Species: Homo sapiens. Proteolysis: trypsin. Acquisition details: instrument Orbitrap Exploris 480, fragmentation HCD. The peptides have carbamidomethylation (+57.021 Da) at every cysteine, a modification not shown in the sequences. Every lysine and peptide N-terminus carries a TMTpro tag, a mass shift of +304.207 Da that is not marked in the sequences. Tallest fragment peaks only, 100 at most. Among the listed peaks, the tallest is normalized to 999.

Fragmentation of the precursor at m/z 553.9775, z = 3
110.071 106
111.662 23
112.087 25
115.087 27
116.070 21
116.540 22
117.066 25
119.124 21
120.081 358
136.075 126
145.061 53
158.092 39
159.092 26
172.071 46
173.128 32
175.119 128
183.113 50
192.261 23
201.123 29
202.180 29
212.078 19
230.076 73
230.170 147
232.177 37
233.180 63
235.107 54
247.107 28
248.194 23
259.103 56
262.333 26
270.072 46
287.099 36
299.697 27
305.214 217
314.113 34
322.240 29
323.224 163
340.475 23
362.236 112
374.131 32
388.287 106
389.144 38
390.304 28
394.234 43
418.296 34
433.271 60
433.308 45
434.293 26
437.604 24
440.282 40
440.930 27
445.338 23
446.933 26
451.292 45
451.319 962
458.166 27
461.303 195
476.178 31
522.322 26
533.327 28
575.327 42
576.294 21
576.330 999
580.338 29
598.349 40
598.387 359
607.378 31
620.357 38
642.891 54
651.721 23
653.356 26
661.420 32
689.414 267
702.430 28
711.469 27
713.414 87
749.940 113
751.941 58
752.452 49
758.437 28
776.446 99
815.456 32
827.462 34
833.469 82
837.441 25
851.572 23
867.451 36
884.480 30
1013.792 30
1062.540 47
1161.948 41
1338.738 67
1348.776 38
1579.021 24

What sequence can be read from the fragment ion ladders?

In neutral form, the 3+ precursor at m/z 553.9775 has a mass of 1658.911 Da.

y ladder, read from the C-terminal end, beginning with water plus a proton (19.018):
y1 451.319: +432.301 = K(+304.21)
y2 598.387: +147.068 = F
y3 713.414: +115.027 = D
y4 827.462: +114.048 = N
y5 884.480: +57.018 = G
Intact peptide (MH+) less the final y ion: 775.44 = a gap of unknown composition

The b-ion series, read from the N-terminus, with a start of 1.007 (one proton):
b1 362.236: +361.229 = G with the terminal +304.21
b2 461.303: +99.067 = V
b3 576.330: +115.027 = D
b4 689.414: +113.084 = L/I
b5 776.446: +87.032 = S
b6 833.469: +57.023 = G
b8 1062.540: +229.071 = possibly D + N (order not shown)
Last b ion to MH+ minus water: 579.37 = possibly F + K(+304.21) (order not shown)

Answer: the peptide is GVDLSGNDFK, with calculated mass 1658.912 Da. These steps cannot tell L from I.

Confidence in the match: 0.99
Peak identities:
576.330,b3
451.319,y1
598.387,y2
120.081,imm(F)
689.414,b4
305.214,whole tag
461.303,b2
362.236,b1
776.446,b5
713.414,y3
833.469,b6
230.076,ND internal
259.103,SGN internal
145.061,SG internal
183.113,LS-H2O internal
1062.540,b8
172.071,GN internal
433.308,a2
287.099,GND internal
867.451,y5-NH3
827.462,y4
173.128,LS-CO internal
374.131,SGND internal
815.456,b6-H2O
661.420,a4
884.480,y5
201.123,LS internal
758.437,b5-H2O
299.697,y2 2+
434.293,y1-NH3
117.066,SG-CO internal